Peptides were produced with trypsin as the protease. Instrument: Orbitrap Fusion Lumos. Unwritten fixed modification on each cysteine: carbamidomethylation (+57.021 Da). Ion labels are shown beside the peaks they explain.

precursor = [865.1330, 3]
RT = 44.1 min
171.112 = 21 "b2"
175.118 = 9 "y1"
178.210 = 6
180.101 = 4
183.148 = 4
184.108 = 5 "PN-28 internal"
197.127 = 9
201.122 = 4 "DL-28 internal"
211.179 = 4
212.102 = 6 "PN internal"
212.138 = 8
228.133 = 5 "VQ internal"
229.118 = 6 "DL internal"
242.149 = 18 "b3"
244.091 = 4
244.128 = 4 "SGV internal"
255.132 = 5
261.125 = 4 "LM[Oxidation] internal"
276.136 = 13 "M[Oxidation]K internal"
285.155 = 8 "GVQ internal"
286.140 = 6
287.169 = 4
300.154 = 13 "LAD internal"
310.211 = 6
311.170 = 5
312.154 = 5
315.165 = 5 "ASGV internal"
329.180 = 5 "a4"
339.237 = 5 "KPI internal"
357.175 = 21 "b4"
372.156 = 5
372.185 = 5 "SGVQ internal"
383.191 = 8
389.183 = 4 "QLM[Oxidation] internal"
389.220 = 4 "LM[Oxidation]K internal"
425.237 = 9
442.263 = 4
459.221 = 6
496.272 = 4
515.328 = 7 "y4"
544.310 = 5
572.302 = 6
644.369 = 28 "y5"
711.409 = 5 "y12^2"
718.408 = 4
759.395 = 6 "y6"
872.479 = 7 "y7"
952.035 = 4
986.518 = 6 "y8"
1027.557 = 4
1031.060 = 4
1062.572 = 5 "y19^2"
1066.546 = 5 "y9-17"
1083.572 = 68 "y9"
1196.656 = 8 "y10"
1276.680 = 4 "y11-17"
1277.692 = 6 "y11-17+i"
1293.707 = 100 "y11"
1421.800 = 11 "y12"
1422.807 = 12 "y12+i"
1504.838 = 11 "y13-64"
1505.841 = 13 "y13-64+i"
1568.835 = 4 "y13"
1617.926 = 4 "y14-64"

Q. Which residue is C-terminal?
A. Arginine, written R.

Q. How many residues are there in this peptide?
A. It has 24 residues.

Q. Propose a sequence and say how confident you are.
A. {"GLADLASGVQLM[Oxidation]KPIPNLDELLNR": "99%"}

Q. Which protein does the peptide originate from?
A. Fructose-bisphosphate aldolase class 1 (fda, A5FLD7), residues 109 to 132.

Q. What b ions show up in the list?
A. b2, b3 and b4.

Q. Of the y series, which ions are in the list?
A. y1, y4, y5, y6, y7, y8, y9, y10, y11, y12, y13 and y19.

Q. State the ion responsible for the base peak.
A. The m/z 1293.707 peak is y11, meaning the last 11 residues (PIPNLDELLNR), charge 1+.